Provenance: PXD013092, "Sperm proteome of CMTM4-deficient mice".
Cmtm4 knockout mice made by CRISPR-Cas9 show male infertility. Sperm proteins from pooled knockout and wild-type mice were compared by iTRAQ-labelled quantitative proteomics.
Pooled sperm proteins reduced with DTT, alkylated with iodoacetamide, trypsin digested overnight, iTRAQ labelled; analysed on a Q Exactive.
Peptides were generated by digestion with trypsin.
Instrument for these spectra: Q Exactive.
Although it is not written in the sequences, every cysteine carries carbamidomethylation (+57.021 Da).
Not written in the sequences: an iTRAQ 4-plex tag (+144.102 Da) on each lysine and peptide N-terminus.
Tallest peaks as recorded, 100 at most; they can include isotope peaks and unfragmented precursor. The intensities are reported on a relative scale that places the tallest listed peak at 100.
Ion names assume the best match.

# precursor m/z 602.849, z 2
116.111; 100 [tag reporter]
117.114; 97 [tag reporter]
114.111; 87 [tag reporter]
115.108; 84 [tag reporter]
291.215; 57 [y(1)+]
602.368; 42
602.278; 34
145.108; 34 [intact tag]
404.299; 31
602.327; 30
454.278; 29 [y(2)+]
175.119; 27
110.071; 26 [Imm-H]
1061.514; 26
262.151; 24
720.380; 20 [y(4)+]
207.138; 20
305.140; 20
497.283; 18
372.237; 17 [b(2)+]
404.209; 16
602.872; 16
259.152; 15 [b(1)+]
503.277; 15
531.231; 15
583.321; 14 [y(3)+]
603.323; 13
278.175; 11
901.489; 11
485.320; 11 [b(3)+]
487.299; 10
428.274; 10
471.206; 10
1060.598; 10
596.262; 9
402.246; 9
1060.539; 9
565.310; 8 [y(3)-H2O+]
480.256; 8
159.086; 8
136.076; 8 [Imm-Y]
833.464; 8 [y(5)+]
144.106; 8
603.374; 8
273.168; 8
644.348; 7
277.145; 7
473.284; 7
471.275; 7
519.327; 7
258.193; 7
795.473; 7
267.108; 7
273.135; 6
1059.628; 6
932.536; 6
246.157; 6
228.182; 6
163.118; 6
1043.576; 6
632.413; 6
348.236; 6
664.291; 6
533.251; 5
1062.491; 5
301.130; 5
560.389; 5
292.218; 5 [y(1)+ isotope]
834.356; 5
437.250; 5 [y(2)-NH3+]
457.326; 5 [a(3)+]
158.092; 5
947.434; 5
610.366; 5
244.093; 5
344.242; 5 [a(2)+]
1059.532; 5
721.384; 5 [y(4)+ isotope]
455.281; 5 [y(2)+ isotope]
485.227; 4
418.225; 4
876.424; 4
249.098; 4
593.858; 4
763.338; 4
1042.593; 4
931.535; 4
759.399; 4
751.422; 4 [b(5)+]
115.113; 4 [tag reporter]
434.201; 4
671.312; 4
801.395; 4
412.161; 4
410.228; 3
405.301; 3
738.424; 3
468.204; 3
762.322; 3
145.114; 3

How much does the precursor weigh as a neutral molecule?
The neutral mass is 1203.683 Da, from (m/z − 1.00728) × 2.

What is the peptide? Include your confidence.
NLLHEYK
Probability: 98%

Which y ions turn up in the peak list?
y1, y2, y3, y4 and y5.